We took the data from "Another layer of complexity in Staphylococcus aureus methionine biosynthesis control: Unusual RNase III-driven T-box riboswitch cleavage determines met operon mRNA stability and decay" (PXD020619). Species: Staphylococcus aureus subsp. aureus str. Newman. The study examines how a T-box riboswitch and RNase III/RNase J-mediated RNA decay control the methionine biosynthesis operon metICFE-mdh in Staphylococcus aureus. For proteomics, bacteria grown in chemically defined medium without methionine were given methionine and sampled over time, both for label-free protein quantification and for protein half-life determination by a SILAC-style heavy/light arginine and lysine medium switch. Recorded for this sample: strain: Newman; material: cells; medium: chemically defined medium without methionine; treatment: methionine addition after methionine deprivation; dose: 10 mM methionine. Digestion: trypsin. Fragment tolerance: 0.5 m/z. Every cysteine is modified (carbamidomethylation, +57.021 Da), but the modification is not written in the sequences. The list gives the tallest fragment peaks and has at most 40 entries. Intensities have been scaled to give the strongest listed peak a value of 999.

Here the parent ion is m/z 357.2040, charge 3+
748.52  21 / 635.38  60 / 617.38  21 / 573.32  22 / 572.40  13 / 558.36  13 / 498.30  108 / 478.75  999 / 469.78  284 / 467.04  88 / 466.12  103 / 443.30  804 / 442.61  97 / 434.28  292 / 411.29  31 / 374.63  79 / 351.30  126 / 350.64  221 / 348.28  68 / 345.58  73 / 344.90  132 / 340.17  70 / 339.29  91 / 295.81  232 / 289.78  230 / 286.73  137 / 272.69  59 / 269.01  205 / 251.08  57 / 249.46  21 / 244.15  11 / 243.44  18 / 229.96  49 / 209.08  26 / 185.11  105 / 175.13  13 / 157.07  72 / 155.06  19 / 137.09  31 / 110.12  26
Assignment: IAHLHSANAK[+8.0142]
Conf.: near certain, 99%
Monoisotopic mass: 1068.5920 Da; Share of listed intensity explained: 63%; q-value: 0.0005; Residues the ladder does not order: A7-K10
Fragment matches: H immonium (110.12); y1-H2O+ (137.09); a2+ (157.07); b2+ (185.11); b5++ (286.73); prec-H2O+++ (351.30); y7++ (374.63); y4+ (411.29); y8-H2O++ (434.28); y8++ (443.30); y9-H2O++ (469.78); y9++ (478.75); y5+ (498.30); b5+ (572.40); y6-H2O+ (617.38); y6+ (635.38); y7+ (748.52)